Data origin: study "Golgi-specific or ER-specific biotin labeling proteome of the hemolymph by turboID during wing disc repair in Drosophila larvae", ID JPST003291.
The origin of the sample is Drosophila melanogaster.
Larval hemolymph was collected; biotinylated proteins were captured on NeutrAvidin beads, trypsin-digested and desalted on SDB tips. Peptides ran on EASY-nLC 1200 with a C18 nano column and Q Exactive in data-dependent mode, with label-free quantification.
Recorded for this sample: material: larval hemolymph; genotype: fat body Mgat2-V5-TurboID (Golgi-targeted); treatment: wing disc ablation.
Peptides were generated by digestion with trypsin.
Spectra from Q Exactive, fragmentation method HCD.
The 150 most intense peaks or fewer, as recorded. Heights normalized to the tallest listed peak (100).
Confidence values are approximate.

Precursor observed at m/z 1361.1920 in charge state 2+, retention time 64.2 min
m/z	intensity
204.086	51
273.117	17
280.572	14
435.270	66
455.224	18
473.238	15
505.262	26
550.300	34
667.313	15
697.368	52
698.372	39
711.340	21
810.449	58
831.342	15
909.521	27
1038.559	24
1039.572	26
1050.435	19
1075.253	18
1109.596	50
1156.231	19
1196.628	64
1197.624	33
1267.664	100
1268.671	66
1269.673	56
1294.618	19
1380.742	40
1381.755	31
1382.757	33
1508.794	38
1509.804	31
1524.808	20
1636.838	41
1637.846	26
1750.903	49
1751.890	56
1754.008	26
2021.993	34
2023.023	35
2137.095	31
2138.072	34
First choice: SISGQLNGDVNQQIASAEVIFDIFR 0.99
Formula: C119H189N33O40
Share of listed intensity explained: 72%
Bond coverage: 15 of 24
Source protein: Apolipophorins (apolpp, Q9V496)
Protein's organism: Drosophila melanogaster
Matched peaks: y3 at 435.27, y4 at 550.30, y5 at 697.37, y6 at 810.45, y7 at 909.52, y8 at 1038.56, y9 at 1109.60, y10 at 1196.63, y11 at 1267.66, y12 at 1380.74, y13 at 1508.79, y14 at 1636.84, y15 at 1750.90, y18 at 2021.99, b5 at 473.24, b5-H2O at 455.22, SGQ internal at 273.12, y5 isotope at 698.37, y8 isotope at 1039.57, y10 isotope at 1197.62, y11 isotope at 1268.67, y11 2nd isotope at 1269.67, y12 isotope at 1381.76, y12 2nd isotope at 1382.76, y13 isotope at 1509.80, y14 isotope at 1637.85